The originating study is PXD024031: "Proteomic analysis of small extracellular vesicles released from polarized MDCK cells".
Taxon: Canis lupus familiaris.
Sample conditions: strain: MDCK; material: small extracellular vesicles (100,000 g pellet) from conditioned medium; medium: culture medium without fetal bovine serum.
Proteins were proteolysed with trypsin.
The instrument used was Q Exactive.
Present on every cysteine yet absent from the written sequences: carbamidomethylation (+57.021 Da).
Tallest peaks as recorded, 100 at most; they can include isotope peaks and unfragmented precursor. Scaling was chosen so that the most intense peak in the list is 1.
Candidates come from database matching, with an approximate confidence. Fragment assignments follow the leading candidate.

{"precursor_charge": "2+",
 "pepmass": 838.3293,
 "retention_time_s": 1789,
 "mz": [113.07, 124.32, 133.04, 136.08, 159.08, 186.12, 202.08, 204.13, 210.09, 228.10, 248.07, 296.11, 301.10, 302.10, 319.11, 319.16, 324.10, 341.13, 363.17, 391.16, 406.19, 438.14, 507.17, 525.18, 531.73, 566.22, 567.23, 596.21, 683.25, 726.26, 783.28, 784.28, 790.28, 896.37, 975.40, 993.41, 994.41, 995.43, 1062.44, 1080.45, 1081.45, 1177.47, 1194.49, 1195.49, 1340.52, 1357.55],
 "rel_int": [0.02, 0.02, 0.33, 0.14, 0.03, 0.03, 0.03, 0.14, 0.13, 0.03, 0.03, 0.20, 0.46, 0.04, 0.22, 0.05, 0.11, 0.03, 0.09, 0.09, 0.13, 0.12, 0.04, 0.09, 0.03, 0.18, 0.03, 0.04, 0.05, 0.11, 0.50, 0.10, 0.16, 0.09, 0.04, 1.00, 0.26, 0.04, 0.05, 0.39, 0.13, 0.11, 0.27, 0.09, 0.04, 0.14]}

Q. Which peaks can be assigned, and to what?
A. y2+ (204.13), y3+ (319.16), y4+ (406.19), y5+ (566.22), y6+ (726.26), y7+ (783.28), y8+ (896.37), y9+ (993.41), y10+ (1080.45), y11+ (1194.49), y12+ (1357.55), b2+ (159.08), b3+ (319.11), b5+ (596.21), b6+ (683.25), y2-H2O+ (186.12), y9-H2O+ (975.40), y10-H2O+ (1062.44), y10-H2O++ (531.73), y11-NH3+ (1177.47), y12-NH3+ (1340.52), b3-H2O+ (301.10), int NS (202.08), int SC (248.07), int CY-CO (296.11), int CY (324.10), int CYN (438.14), Imm-C(cam) (133.04), Imm-Y (136.08), b3-H2O+ M+1 (302.10), y5+ M+1 (567.23), y7+ M+1 (784.28), y9+ M+1 (994.41), y9+ M+2 (995.43), y10+ M+1 (1081.45), y11+ M+1 (1195.49)

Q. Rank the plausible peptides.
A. ASCYNSPLGCCSDGK [0.99]

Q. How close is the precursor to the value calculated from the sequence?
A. With a calculated m/z of 838.3291, the error comes to +0.3 ppm.

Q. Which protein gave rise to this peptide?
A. Agrin (AGRN, A0A8C0Q319), residues 1130 to 1144 (not unique: other genes encoding it, 3).

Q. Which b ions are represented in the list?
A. b2, b3, b5 and b6.